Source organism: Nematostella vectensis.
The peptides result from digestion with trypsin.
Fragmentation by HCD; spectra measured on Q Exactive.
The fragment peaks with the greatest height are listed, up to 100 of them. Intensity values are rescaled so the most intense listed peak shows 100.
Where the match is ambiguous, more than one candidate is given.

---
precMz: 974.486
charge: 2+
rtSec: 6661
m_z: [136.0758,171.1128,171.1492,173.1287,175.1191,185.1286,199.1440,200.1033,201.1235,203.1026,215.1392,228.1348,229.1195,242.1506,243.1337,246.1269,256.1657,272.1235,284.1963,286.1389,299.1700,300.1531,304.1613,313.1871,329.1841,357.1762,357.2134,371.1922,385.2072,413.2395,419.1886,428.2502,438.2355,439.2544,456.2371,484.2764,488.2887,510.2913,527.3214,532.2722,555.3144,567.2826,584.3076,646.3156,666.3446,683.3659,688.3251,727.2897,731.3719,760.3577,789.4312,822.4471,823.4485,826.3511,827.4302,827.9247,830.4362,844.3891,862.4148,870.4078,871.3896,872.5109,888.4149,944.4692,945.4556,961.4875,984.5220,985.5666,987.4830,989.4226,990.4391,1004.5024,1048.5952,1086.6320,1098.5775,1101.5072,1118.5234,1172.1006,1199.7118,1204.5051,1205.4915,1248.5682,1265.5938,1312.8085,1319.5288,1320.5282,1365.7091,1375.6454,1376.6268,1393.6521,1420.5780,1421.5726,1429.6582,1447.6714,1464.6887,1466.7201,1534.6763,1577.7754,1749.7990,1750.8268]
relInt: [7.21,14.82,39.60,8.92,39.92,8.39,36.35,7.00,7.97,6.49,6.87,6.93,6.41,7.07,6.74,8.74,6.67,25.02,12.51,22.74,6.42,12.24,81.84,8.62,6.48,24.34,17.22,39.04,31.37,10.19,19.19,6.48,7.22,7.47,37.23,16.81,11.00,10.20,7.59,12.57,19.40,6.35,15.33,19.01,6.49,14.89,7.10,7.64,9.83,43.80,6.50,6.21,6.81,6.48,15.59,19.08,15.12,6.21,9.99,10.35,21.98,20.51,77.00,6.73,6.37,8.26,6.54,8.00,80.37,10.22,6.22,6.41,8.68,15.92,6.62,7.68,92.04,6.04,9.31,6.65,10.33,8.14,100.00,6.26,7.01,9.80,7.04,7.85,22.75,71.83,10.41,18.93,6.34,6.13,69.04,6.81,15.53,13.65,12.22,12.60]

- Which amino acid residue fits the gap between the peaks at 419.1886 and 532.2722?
  gap=113.0836; residue=leucine or isoleucine (L/I); residue mass=113.0841

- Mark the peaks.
  y1 +R (175.1191) | y2 +E (304.1613) | y3 +D (419.1886) | y4 +L (532.2722) | y5 +N (646.3156) | y6 +N (760.3577) | y7 +Q (888.4149) | y8 +V (987.4830) | y9 +M (1118.5234) | y10 +F (1265.5938) | y11 +Q (1393.6521) | y12 +A (1464.6887) | y13 +L (1577.7754) | b2 +VV (199.1440) | b3 +G (256.1657) | b4 +D (371.1922) | b5 +L (484.2764) | b6 +A (555.3144) | b7 +Q (683.3659) | b8 +F (830.4362) | b9 +M (961.4875) | y7-H2O (870.4078) | y7-NH3 (871.3896) | y9-NH3 (1101.5072) | y10-NH3 (1248.5682) | y11-H2O (1375.6454) | y11-NH3 (1376.6268) | y11-H2O++ (688.3251) | y12-NH3 (1447.6714) | b7-NH3 (666.3446) | a2 (171.1492) | a6 (527.3214) | int(LA) (185.1286) | int(AQ) (200.1033) | int(DL-CO) (201.1235) | int(VQ) (228.1348) | int(DL) (229.1195) | int(VGD) (272.1235) | int(GDL) (286.1389) | int(DLA) (300.1531) | int(LAQ) (313.1871) | int(GDLA) (357.1762) | int(VGDL) (385.2072)

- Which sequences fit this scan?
  VVGDLAQFMVQNNLDER
Chance of being right: 99%

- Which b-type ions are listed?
  b2, b3, b4, b5, b6, b7, b8 and b9.

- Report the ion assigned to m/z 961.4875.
  At m/z 961.4875 the ion is b9, which denotes the first 9 residues (VVGDLAQFM), charge 1+.

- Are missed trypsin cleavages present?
  No missed sites.